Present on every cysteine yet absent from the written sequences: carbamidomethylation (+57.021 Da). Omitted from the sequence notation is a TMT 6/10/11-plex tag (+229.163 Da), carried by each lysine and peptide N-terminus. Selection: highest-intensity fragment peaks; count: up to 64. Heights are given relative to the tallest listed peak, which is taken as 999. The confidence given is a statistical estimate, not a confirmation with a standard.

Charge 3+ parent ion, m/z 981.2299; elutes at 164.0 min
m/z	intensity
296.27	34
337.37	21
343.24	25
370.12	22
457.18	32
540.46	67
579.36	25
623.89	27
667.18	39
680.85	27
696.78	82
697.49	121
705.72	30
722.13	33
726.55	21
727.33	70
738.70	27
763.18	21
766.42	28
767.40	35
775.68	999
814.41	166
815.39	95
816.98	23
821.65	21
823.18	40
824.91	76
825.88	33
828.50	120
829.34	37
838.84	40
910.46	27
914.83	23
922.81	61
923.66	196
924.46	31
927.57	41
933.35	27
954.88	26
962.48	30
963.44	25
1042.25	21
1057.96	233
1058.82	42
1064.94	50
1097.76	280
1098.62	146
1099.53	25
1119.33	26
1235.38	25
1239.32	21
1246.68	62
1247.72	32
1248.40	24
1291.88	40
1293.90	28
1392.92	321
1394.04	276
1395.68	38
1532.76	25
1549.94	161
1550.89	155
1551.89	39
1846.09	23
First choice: LGGPIFPSVPVVPPAADGNVTPLSAAIR
Posterior probability: 90%
Other candidates: none
Formula: C133[13C]4H222N33[15N]O37
Monoisotopic mass: 2940.6640 Da
Species: Paratrimastix pyriformis
Neutral mass: 2940.668 Da
Order taken from the database: P4-F6, P7-V9, P10-V11, P13-N19, T21-R28
Assignments:
mz,ion
343.24,b(1)
457.18,b(3)
696.78,b(12)^2
775.68,y(16)^2
814.41,b(6)
815.39,b(6) iso1
824.91,y(17)^2
828.50,y(8)
829.34,y(8) iso1
910.46,y(9)-17
927.57,y(9)
1057.96,b(20)^2
1064.94,y(22)^2
1097.76,b(9)
1293.90,b(11)
1392.92,b(12)
1394.04,b(12) iso1
1549.94,y(16)
1550.89,y(16) iso1

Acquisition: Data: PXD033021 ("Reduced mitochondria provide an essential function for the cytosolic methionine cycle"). Sample source (organism): Paratrimastix pyriformis. Sample details: material: cells; tmt channels: differential centrifugation subcellular fractions (LOPIT). Proteolysis was carried out with trypsin. Data were collected with CID fragmentation on Orbitrap Fusion. Fragment masses are of low resolution, good to about 0.5 m/z.